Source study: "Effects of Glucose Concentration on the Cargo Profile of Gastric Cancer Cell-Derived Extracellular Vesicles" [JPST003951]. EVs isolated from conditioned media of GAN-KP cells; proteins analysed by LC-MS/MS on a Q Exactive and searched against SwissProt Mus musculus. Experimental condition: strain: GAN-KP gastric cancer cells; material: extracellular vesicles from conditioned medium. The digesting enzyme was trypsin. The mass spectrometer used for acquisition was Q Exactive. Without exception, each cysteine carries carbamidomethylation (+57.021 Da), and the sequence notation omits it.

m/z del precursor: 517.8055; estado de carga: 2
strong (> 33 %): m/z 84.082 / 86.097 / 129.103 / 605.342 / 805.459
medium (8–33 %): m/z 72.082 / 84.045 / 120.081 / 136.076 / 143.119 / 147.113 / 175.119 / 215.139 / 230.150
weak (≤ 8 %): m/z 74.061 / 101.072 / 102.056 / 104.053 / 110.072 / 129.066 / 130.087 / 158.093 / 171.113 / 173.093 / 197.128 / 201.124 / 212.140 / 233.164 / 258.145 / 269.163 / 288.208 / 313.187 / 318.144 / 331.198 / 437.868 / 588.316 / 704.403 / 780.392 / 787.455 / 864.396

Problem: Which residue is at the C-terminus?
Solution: The residue is arginine (R).

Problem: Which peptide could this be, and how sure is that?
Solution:
- TKTVPGYLR | near certain, 99%

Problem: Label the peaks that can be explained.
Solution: 605.34: y5 | 86.10: imm L/I | 84.08: imm K-NH3 | 805.46: y7 | 72.08: imm V | 175.12: y1 | 230.15: b2 | 136.08: imm Y | 74.06: a1 | 704.40: y6 | 313.19: b3-H2O | 212.14: b2-H2O | 588.32: y5-NH3 | 201.12: internal-TV | 331.20: b3 | 197.13: internal-VP | 787.46: y7-H2O | 318.14: internal-PGY | 158.09: y1-NH3

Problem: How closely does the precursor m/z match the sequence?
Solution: The calculated m/z equals 517.8033; accordingly, the error equals +4.3 ppm.

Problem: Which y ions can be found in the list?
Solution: y1, y5, y6 and y7.